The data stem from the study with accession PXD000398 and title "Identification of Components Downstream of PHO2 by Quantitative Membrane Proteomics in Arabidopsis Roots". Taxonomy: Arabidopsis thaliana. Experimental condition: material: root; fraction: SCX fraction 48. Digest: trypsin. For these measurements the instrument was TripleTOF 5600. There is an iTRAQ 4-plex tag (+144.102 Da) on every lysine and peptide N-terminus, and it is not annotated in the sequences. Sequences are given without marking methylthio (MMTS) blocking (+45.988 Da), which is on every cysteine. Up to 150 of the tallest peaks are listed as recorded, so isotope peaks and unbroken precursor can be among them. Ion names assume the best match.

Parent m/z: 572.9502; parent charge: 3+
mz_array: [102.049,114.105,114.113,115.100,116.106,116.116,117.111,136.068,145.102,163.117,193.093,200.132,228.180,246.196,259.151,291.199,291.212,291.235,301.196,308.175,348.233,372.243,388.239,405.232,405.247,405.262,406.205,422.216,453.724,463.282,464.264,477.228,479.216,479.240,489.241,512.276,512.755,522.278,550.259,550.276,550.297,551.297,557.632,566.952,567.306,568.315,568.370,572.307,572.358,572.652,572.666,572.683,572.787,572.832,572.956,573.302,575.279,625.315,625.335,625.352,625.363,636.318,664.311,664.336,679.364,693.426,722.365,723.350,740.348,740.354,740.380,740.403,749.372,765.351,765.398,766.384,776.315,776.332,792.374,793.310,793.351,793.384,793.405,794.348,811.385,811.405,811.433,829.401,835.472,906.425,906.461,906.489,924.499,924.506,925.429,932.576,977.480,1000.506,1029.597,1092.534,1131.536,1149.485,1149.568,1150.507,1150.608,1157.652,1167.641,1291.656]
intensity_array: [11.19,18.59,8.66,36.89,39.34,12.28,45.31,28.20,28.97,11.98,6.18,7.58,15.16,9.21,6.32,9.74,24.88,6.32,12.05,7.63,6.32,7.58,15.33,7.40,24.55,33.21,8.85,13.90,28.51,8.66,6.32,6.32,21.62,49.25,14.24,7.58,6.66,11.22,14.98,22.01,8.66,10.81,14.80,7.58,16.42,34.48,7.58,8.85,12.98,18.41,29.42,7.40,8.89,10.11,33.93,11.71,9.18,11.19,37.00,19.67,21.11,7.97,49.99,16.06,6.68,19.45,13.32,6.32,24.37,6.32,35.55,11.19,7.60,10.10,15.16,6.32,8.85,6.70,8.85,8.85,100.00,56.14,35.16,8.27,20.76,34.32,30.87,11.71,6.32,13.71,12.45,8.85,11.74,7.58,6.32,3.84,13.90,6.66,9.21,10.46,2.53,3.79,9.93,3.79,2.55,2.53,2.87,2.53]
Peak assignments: reporter ion (114.105) | reporter ion (114.113) | reporter ion (116.106) | reporter ion (116.116) | reporter ion (117.111) | y1 (291.212) | b1 (308.175) | y2-NH3 (388.239) | y2 (405.262) | y6^2 (406.205) | b3 (422.216) | b4 (479.240) | a5 (522.278) | b5 (550.276) | y3-NH3 (551.297) | prec-H2O^3 (566.952) | y3 (568.315) | prec^3 (572.956) | y9-H2O^2 (575.279) | y4 (625.335) | a6 (636.318) | b6 (664.311) | y5-H2O (722.365) | y5-NH3 (723.350) | y5 (740.380) | b7-NH3 (776.332) | b7 (793.351) | y6-H2O (793.405) | b7 M+1 (794.348) | y6 (811.405) | b8 (906.461) | y7-H2O (906.489) | y7 (924.499) | b9 (977.480) | b11-H2O (1131.536) | y9-H2O (1149.568)
Sequence: YGGGANELADGYNK
Match probability: 99%
Alternative assignments: -
PTMs: only the fixed ones
Molecular formula: C69[13C]6H113N19[15N]2O25
Error: -4.1 ppm
Cleavages seen: 12 of 13
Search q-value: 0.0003
Protein: Probable aquaporin PIP2-4 (PIP2-4, Q9FF53)
Residues: 154-167
Species: Arabidopsis thaliana
Precursor neutral mass: 1715.829 Da